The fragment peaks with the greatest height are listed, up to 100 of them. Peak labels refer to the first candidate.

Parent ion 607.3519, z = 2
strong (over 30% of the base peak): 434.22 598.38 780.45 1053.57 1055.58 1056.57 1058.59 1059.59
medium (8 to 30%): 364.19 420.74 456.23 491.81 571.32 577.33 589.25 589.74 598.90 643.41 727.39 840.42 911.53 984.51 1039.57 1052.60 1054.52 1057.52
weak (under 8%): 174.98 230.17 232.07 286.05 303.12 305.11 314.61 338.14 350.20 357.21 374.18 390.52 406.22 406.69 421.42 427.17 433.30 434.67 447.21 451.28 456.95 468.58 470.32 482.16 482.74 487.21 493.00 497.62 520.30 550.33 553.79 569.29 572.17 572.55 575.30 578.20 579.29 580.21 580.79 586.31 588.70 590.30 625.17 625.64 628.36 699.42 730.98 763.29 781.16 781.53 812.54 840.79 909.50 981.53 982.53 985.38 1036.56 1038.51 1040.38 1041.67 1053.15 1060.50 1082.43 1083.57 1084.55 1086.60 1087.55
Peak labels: {"y_3": 303.12, "y_4": 374.18, "y_5": 487.21, "y_6": 586.31, "y_7": 643.41, "y_8": 780.45, "b_1": 434.22, "b_2": 571.32, "b_3": 628.36, "b_4": 727.39, "b_4²⁺": 364.19, "b_5": 840.42, "b_5²⁺": 420.74, "b_6": 911.53, "b_6²⁺": 456.23, "b_7": 982.53, "b_7²⁺": 491.81, "b_8": 1039.57, "y_3-NH3": 286.05, "y_5-NH3": 470.32, "y_6-NH3": 569.29, "a_1": 406.22, "p-H2O²⁺": 598.38, "b_2+i": 572.17, "b_8+i": 1040.38}
Potential peptides: {"(tmtpro)-EHGVIAAGR": "99%"}
Molecular formula: C46[13C]7H89N15[15N]2O15; Explained intensity: 38%; Bonds covered: 8 of 8; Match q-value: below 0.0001; Order not fixed by the main ion series: none

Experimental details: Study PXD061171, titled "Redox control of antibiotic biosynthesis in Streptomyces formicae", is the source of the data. Derived from Streptomyces formicae. Sample details: material: whole-cell biomass; medium: SFM agar; time: 5 days growth. The digesting enzyme was trypsin. The instrument was Orbitrap Eclipse, and the fragmentation method was CID. Expect fragment mass errors of up to 0.5 m/z.